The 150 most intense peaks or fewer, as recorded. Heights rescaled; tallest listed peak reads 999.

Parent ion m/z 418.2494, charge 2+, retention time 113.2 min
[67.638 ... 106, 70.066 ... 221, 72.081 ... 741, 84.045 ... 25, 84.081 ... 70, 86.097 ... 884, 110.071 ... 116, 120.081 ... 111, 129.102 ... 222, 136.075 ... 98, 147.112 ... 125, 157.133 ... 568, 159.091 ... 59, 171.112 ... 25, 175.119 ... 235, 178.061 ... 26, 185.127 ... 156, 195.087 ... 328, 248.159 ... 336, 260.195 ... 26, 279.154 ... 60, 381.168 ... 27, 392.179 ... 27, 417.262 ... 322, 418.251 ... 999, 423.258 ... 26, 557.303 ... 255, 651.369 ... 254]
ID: ALVEYLK, fairly confident, 95%
Elemental formula: C40H66N8O11; Bond coverage: 4 of 6; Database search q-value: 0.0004; Organism: Pseudomonas putida; Observed mass: 834.484 Da; Order not fixed by the main ion series: A1-L2, V3-E4
Ions assigned: Imm-V at 72.081; Imm-E-H2O at 84.045; Imm-K-NH3 at 84.081; Imm-L/I at 86.097; y1-H2O at 129.102; Imm-Y at 136.075; y1 at 147.112; a2 at 157.133; b2 at 185.127; y2 at 260.195; internal-VEY at 392.179; y3 at 423.258; y5 at 651.369

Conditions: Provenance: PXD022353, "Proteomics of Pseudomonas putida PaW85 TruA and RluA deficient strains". Sample organism: Pseudomonas putida KT2440. Conditions of this sample: strain: PaW85 (KT2440 isogenic); material: whole cells; genotype: wild type; medium: M9 glucose + casamino acids; time: mid-log phase. Digested with trypsin. Recorded on LTQ Orbitrap XL.